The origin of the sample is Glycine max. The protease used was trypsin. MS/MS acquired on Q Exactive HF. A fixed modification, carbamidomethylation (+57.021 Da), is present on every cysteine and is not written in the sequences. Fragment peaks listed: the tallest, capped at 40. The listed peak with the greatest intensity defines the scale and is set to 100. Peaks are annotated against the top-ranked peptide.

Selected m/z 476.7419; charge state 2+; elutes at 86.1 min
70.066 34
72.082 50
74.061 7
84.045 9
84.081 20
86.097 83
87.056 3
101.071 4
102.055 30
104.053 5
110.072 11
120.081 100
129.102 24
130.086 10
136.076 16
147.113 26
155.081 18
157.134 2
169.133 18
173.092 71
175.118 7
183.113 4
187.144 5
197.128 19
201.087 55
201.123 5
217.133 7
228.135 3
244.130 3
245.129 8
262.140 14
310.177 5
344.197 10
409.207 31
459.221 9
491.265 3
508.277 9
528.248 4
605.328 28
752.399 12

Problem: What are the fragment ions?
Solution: 147.113: y1 +K, 262.140: y2 +D, 409.207: y3 +F, 508.277: y4 +V, 605.328: y5 +P, 752.399: y6 +F, 201.087: b2 +AE, 129.102: y1-H2O, 130.086: y1-NH3, 244.130: y2-H2O, 173.092: a2, 169.133: int. PV-CO, 197.128: int. PV, 217.133: int. FP-CO, 245.129: int. FP, 344.197: int. FPV, 459.221: int. PVFD, 491.265: int. FPVF, 70.066: immonium P, 72.082: immonium V, 84.045: immonium E-H2O, 84.081: immonium K-NH3, 102.055: immonium E, 120.081: immonium F

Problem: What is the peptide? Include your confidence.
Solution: AEFPVFDK
Confidence: 0.99
Next best: none close

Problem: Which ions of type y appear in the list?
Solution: y1, y2, y3, y4, y5 and y6.

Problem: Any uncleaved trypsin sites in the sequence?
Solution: No missed sites.